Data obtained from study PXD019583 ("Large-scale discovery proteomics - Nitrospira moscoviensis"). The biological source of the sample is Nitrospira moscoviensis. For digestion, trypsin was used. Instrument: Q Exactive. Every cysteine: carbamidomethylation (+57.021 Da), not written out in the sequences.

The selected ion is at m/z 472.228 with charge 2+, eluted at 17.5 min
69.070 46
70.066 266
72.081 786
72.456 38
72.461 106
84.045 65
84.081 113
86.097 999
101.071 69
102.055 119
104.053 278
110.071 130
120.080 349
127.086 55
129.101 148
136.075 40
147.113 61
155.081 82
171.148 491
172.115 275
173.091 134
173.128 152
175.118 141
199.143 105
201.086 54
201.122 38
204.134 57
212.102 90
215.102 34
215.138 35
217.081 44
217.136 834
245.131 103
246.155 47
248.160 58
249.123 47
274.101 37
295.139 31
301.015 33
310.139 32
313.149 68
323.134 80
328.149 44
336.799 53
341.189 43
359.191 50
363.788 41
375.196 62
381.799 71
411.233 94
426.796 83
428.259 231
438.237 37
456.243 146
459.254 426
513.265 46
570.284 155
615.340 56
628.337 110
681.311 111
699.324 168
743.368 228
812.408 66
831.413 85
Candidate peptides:
1. MIEGGPPDK 0.99
Molecular formula: C40H66N10O14S
Monoisotopic mass: 942.4481 Da
Matched intensity: 42%
Cleavages seen: 7 of 8
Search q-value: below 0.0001
Protein's organism: Nitrospira moscoviensis
Observed mass: 942.441 Da
Order not shown by the fragments: P7-D8
Interpreted peaks: y1 +K = 147.11, y3 +PD = 359.19, y4 +P = 456.24, y5 +G = 513.27, y6 +G = 570.28, y7 +E = 699.32, y8 +I = 812.41, b2 +MI = 245.13, y1-18 = 129.10, y4-18 = 438.24, y7-18 = 681.31, a2 = 217.14, int(GGP) = 212.10, int(PPD) = 310.14, imm. P = 70.07, imm. E-18 = 84.05, imm. K-17 = 84.08, imm. L/I = 86.10, imm. E = 102.06, imm. M = 104.05